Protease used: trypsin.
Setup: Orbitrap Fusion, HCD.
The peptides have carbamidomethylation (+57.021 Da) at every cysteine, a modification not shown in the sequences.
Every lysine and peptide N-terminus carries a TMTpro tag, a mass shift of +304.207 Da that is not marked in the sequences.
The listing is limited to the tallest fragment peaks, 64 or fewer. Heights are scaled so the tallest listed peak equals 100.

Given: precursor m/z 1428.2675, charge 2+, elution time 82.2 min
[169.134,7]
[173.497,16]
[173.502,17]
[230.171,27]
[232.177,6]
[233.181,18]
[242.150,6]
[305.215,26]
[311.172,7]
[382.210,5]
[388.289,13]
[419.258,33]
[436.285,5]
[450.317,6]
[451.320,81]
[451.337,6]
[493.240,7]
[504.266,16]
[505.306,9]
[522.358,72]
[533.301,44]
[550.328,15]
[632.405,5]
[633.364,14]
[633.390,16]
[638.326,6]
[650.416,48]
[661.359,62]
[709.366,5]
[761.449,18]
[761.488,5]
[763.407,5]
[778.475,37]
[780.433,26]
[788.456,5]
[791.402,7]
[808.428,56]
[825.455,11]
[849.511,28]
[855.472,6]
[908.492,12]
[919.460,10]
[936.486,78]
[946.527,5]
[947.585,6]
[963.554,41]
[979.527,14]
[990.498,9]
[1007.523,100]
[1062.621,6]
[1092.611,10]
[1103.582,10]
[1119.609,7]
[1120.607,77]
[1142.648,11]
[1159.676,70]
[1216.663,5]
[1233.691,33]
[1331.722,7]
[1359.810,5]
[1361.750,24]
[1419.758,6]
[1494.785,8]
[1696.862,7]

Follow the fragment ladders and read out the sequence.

The 2+ precursor ion, m/z 1428.2675, has neutral mass 2854.520 Da.

From a start of water plus a proton (19.018), the y ions read from the C-terminal end:
y1 451.320: +432.302 = K(+304.21)
y2 522.358: +71.038 = A
y3 650.416: +128.058 = Q
y4 778.475: +128.059 = Q
y5 849.511: +71.036 = A
y6 963.554: +114.043 = N
y7 1062.621: +99.067 = V
y8 1159.676: +97.055 = P
y10 1331.722: +172.046 = a gap that may be D + G (this step gives no order)
y11 1494.785: +163.063 = Y
Mass difference, last y ion to MH+: 1360.74 = residues not identified by this step

b ladder from the N-terminus, baseline proton = 1.007:
b1 419.258: +418.251 = N with the terminal +304.21
b2 533.301: +114.043 = N
b3 661.359: +128.058 = Q
b4 808.428: +147.069 = F
b5 936.486: +128.058 = Q
b6 1007.523: +71.037 = A
b7 1120.607: +113.084 = L/I
b8 1233.691: +113.084 = L/I
b9 1361.750: +128.059 = Q
b 1696.862: +335.112 = residues not identified by this step

What the steps support is NNQFQALLQY<172.046>PVNAQQAK; they leave the rest open. Leu and Ile weigh the same, so both are written L.

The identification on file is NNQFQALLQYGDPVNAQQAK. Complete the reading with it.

- GD: calculated 172.048, observed 172.046
Calculated mass 2854.522 Da; observed 2854.520 Da.

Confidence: 0.99
Fragment assignments:
242.15 → internal LQ
305.22 → intact tag
311.17 → internal PVN
382.21 → internal PVNA
419.26 → b1
451.32 → y1
505.31 → a2
522.36 → y2
533.30 → b2
632.41 → y3-H2O
633.36 → a3
633.39 → y3-NH3
638.33 → internal PVNAQQ
650.42 → y3
661.36 → b3
761.45 → y4-NH3
778.48 → y4
780.43 → a4
791.40 → b4-NH3
808.43 → b4
849.51 → y5
908.49 → a5
919.46 → b5-NH3
936.49 → b5
946.53 → y6-NH3
963.55 → y6
979.53 → a6
990.50 → b6-NH3
1007.52 → b6
1062.62 → y7
1092.61 → a7
1103.58 → b7-NH3
1120.61 → b7
1142.65 → y8-NH3
1159.68 → y8
1216.66 → b8-NH3
1233.69 → b8
1331.72 → y10
1361.75 → b9
1419.76 → parent-NH3 2+
1494.79 → y11
1696.86 → b12